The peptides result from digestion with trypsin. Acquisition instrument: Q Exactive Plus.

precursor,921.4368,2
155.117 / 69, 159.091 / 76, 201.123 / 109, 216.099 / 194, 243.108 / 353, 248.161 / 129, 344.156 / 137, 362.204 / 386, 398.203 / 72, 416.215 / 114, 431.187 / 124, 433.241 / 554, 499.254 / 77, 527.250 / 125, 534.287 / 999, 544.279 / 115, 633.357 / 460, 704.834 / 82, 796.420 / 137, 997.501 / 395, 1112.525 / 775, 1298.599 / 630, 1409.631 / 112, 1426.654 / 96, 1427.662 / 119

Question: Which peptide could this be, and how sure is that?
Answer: LSTNQWDSNYVTANTK - high

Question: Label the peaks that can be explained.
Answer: 248.161 -> y2 | 362.204 -> y3 | 433.241 -> y4 | 534.287 -> y5 | 633.357 -> y6 | 796.420 -> y7 | 997.501 -> y9 | 499.254 -> y9^2+ | 1112.525 -> y10 | 1298.599 -> y11 | 1426.654 -> y12 | 201.123 -> b2 | 416.215 -> b4 | 544.279 -> b5 | 1409.631 -> b12 | 704.834 -> y12-H2O^2+ | 398.203 -> b4-H2O | 527.250 -> b5-NH3 | 216.099 -> int TN | 243.108 -> int NQ | 344.156 -> int TNQ | 431.187 -> int STNQ | 159.091 -> imm(W) | 1427.662 -> y12 13C